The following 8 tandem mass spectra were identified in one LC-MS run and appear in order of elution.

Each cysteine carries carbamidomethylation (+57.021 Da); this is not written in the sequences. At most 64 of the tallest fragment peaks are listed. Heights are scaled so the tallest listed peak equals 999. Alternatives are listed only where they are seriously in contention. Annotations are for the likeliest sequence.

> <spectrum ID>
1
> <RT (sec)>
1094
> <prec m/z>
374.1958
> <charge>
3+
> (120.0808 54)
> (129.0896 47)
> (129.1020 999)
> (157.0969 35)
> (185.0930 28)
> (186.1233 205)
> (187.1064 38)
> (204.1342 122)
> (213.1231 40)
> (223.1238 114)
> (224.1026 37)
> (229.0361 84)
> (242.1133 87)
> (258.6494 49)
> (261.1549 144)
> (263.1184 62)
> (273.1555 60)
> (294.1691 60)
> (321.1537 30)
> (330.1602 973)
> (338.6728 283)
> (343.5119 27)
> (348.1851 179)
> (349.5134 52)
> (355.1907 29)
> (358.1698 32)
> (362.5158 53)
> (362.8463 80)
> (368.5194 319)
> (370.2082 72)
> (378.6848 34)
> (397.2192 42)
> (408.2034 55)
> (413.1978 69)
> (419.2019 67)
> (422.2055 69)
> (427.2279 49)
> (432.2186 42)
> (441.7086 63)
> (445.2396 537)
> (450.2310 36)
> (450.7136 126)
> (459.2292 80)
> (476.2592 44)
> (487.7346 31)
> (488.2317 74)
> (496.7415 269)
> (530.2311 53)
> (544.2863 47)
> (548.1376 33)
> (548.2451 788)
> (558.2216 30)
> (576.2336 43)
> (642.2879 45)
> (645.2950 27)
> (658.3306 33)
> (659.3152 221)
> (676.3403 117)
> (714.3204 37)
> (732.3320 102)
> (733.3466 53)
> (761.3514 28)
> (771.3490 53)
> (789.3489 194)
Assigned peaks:
ion	m/z
y2	204.1342
y3	261.1549
y4	348.1851
y5	445.2396
y5(2+)	223.1238
y8(2+)	432.2186
y9(2+)	496.7415
b5	676.3403
b5(2+)	338.6728
b8(2+)	459.2292
y2-18	186.1233
y2-17	187.1064
y5-18	427.2279
y9-18(2+)	487.7346
y9-17(2+)	488.2317
b3-17	397.2192
b4-17	544.2863
b5-18	658.3306
b5-17	659.3152
b5-17(2+)	330.1602
b6-17(2+)	378.6848
b7-17(2+)	422.2055
b8-17(2+)	450.7136
precursor-17(3+)	368.5194
int. PS-28	157.0969
int. PS	185.0930
int. PSG-18	224.1026
int. PSG	242.1133
int. SGK	273.1555
int. PSGK	370.2082
int. RFD	419.2019
int. ERFD	548.2451
Imm-F	120.0808
Proposed peptides: {"KERFDPSGKG": "very high"}
Elemental formula: C48H77N15O16
Theoretical neutral mass: 1119.5673 Da
Precursor error: -1.5 ppm
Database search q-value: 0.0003
Precursor neutral mass: 1119.566 Da
Stretches of unproven order: R3-D5, K9-G10

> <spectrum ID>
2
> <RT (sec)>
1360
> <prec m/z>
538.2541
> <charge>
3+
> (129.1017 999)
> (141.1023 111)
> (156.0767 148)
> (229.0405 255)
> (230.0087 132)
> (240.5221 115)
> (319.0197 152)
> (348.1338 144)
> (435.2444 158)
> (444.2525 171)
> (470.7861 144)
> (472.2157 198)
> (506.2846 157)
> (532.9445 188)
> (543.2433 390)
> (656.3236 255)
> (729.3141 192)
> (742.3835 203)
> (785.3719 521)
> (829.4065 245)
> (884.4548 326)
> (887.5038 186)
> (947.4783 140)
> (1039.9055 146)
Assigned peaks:
ion	m/z
y1	156.0767
y4	543.2433
y5	656.3236
y6	785.3719
b5	472.2157
b7	729.3141
Proposed peptides: {"KDGGNQEVEIARCH": "high"}
Elemental formula: C64H105N23O24S
Theoretical neutral mass: 1611.7424 Da
Precursor error: -1.2 ppm
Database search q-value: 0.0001
Precursor neutral mass: 1611.740 Da
Stretches of unproven order: K1-N5, Q6-E7, A11-C13

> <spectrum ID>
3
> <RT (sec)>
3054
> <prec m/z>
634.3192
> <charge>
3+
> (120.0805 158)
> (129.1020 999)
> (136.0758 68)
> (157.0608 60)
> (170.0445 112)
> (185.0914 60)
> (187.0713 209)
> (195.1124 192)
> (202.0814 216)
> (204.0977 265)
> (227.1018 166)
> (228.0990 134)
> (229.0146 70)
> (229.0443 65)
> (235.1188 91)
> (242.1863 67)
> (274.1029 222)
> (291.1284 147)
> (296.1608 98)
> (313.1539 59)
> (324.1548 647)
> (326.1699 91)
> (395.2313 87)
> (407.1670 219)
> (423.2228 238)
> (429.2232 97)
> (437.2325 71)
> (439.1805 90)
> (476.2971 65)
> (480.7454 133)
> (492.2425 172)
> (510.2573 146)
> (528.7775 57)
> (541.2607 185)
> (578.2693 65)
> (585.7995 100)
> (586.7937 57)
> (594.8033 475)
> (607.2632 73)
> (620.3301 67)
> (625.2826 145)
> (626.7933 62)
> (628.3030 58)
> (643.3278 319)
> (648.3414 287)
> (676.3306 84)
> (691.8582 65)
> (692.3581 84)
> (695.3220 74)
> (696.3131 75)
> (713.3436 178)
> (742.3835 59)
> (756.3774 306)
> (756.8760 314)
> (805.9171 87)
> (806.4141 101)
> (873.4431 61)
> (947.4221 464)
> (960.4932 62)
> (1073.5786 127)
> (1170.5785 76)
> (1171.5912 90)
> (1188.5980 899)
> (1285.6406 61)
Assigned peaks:
ion	m/z
y2	204.0977
y3	291.1284
y7	713.3436
b2	242.1863
b4	476.2971
b6	648.3414
b8	873.4431
b8(2+)	437.2325
b9	960.4932
b9(2+)	480.7454
b10	1073.5786
b11	1188.5980
b11(2+)	594.8033
b12	1285.6406
b12(2+)	643.3278
b13(2+)	691.8582
b14(2+)	756.3774
b15(2+)	805.9171
y2-17	187.0713
y3-17	274.1029
y7-18	695.3220
y7-17	696.3131
b10-17(2+)	528.7775
b11-18	1170.5785
b11-17	1171.5912
b11-18(2+)	585.7995
precursor-18(3+)	628.3030
int. PP	195.1124
int. SN	202.0814
int. PE	227.1018
int. PH	235.1188
int. PPE	324.1548
int. LDP	326.1699
int. PHGD	407.1670
int. LDPP	423.2228
int. DPPE	439.1805
int. PPEVS	510.2573
int. PQSLD	541.2607
b13(2+) isotope	692.3581
b14(2+) isotope	756.8760
b15(2+) isotope	806.4141
Proposed peptides: {"KIPHGDPQSLDPPEVSNA": "very high"}
Elemental formula: C82H129N23O29
Theoretical neutral mass: 1899.9327 Da
Precursor error: +1.6 ppm
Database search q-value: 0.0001
Precursor neutral mass: 1899.936 Da
Stretches of unproven order: K1-I2, P3-H4, G5-D6, P7-Q8, N17-A18

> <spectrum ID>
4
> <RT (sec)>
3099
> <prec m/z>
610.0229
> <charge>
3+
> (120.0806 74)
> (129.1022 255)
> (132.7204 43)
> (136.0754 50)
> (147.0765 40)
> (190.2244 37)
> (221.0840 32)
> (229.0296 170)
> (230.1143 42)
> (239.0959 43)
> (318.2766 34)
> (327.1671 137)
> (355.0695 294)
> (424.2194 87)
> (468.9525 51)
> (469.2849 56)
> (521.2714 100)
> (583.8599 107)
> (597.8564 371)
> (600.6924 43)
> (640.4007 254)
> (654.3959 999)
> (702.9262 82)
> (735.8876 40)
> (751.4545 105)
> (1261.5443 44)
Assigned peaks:
ion	m/z
y3	230.1143
y4	327.1671
y5	424.2194
y6	521.2714
b12(2+)	597.8564
b13(2+)	654.3959
b14(2+)	702.9262
b15(2+)	751.4545
Proposed peptides: {"KPRTARGGGLSLLPPPPGG": "high"}
Elemental formula: C81H138N26O22
Theoretical neutral mass: 1827.0479 Da
Precursor error: -0.6 ppm
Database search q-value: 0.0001
Precursor neutral mass: 1827.047 Da
Stretches of unproven order: K1-L12, P17-G19

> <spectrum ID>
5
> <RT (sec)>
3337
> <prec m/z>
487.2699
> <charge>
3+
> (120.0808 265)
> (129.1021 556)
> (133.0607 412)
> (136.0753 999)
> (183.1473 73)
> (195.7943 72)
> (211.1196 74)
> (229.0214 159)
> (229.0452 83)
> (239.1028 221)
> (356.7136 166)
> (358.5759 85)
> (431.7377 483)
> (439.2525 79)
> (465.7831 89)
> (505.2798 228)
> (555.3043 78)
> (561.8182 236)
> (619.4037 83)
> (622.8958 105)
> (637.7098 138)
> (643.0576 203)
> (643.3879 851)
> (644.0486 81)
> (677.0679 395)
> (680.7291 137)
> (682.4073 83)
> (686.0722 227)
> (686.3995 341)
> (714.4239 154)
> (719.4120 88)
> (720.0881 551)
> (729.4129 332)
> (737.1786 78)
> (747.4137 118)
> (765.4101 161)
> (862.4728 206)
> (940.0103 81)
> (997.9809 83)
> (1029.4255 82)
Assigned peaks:
ion	m/z
y2	239.1028
b2(2+)	129.1021
b7	862.4728
b7(2+)	431.7377
b8(2+)	505.2798
b9(2+)	561.8182
Imm-F	120.0808
Imm-Y	136.0753
Proposed peptides: {"KKPEHELFLVYG": "high"}
Elemental formula: C70H106N16O18
Theoretical neutral mass: 1458.7871 Da
Precursor error: +0.5 ppm
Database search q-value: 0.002
Precursor neutral mass: 1458.788 Da
Stretches of unproven order: P3-L7, Y11-G12

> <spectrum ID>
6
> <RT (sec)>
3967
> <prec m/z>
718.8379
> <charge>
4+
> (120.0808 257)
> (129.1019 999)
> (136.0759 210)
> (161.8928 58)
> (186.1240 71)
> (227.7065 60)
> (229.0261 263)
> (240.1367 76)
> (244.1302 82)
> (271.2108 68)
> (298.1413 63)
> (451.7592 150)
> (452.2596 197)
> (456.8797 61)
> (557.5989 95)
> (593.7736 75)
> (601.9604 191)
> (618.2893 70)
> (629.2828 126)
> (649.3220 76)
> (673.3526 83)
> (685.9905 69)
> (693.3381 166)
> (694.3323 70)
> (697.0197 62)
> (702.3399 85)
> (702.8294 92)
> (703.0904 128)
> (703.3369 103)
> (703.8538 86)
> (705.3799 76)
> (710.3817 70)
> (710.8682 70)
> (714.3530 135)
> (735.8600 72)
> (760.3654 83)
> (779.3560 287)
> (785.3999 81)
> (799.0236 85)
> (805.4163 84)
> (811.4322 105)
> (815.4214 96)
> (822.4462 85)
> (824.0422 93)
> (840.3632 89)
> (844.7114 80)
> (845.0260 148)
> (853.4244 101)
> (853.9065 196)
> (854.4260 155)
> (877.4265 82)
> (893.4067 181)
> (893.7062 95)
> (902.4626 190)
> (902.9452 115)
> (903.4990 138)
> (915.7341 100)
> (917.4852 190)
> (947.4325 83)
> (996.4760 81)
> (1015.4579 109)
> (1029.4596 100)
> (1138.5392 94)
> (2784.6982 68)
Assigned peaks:
ion	m/z
y8(2+)	593.7736
y9(2+)	629.2828
y10(2+)	693.3381
y12(2+)	779.3560
y13(3+)	557.5989
y14(2+)	893.4067
y19(3+)	799.0236
y20(3+)	844.7114
b7	811.4322
b11-18(2+)	649.3220
Imm-F	120.0808
Imm-Y	136.0759
Proposed peptides: {"KIVHAFDM[Oxidation]EDLGDKAVYCRCWRS": "high"}
Elemental formula: C124H190N36O37S3
Theoretical neutral mass: 2871.3255 Da
Precursor error: -1.0 ppm
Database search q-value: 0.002
Precursor neutral mass: 2871.322 Da
Stretches of unproven order: K1-V3, A5-D7, M8-E9, G12-D13, V16-S23

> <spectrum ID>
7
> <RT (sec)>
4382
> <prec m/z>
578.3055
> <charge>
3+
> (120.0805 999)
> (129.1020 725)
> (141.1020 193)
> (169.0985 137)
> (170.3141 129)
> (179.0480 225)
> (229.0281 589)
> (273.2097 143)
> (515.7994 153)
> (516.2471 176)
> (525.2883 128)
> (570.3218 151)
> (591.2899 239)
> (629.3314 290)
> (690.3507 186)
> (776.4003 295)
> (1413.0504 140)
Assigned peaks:
ion	m/z
y1	179.0480
y5	591.2899
y6	690.3507
b5	516.2471
b6	629.3314
b7	776.4003
int. PA-28	141.1020
int. PA	169.0985
Imm-F	120.0805
Proposed peptides: {"KNASDLFPAVVKNVAC": "high"}
Elemental formula: C76H125N21O23S
Theoretical neutral mass: 1731.8978 Da
Precursor error: -1.8 ppm
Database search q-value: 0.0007
Precursor neutral mass: 1731.895 Da
Stretches of unproven order: K1-D5, P8-V10, K12-A15

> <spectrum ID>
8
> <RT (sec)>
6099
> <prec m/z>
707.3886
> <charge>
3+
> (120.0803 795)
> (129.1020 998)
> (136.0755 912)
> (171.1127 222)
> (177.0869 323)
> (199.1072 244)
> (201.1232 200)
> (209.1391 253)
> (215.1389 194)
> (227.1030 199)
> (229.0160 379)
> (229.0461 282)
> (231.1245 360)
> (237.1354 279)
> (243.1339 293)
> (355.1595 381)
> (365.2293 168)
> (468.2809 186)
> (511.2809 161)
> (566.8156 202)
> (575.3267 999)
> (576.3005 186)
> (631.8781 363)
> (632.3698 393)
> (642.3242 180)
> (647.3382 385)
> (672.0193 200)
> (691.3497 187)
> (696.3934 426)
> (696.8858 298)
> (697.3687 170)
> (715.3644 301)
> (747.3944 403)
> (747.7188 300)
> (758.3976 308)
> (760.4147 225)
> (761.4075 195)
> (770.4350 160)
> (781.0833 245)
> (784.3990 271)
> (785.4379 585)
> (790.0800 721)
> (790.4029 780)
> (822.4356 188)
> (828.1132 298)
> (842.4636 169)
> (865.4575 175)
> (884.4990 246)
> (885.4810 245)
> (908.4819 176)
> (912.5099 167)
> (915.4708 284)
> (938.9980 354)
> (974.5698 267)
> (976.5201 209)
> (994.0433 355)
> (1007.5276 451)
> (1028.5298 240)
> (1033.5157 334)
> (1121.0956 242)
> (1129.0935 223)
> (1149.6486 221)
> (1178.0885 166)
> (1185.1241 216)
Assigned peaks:
ion	m/z
y5	576.3005
y6	647.3382
y7	760.4147
y10	1033.5157
b10	974.5698
b2-17	199.1072
Imm-F	120.0803
Proposed peptides: {"KSITIIGGGFLGSELACALGR": "high"}
Elemental formula: C93H158N26O28S
Theoretical neutral mass: 2119.1460 Da
Precursor error: -0.9 ppm
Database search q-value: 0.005
Precursor neutral mass: 2119.144 Da
Stretches of unproven order: K1-F10, G12-E14, C17-R21

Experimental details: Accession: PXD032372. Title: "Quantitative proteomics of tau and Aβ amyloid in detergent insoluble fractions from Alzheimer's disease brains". Species: Homo sapiens. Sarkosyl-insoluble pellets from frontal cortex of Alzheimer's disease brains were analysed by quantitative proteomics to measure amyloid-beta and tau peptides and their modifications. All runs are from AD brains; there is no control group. Conditions of this sample: material: frontal cortex; clinical group: Alzheimer's disease. Protease used: Lys-N. Instrument: Orbitrap Eclipse; fragmentation: HCD.